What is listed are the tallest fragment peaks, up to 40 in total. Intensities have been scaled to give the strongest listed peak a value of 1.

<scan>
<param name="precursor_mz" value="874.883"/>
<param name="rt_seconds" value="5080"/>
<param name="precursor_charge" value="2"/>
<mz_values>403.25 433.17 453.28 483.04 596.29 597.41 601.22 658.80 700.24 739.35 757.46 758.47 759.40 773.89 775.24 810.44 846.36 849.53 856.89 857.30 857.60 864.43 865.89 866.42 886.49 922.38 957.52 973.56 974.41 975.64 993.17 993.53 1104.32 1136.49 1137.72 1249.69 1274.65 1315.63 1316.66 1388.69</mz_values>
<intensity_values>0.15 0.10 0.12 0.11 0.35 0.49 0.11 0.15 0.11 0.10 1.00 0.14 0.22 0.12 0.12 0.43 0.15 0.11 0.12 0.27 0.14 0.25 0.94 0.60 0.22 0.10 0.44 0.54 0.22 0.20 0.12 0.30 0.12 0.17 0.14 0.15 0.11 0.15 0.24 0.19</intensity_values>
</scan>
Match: QGQGELYYANGDMFR
Probability correct: 90%
Matched intensity: 37% | Bonds covered: 6 of 14 | Protein: Uncharacterized protein (AB1Y20_017240, A0AB34ICK9) | Position in protein: 248-262
Peak labels: 453.28 -> y3, 596.29 -> b6-17, 739.35 -> y6, 759.40 -> b7-17, 810.44 -> y7, 865.89 -> p-18^2, 922.38 -> b8-17, 973.56 -> y8, 974.41 -> y8 iso1, 993.53 -> b9-17, 1136.49 -> y9, 1249.69 -> y10

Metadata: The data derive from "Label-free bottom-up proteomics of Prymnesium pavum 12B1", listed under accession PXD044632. Organism: Prymnesium parvum. Sample details: strain: 12B1; material: lyophilized cell pellet; extract: tryptic peptides (urea/SDS lysate). Digestion: trypsin. Acquisition details: instrument Orbitrap Fusion, fragmentation CID. Fragment tolerance: 0.5 m/z.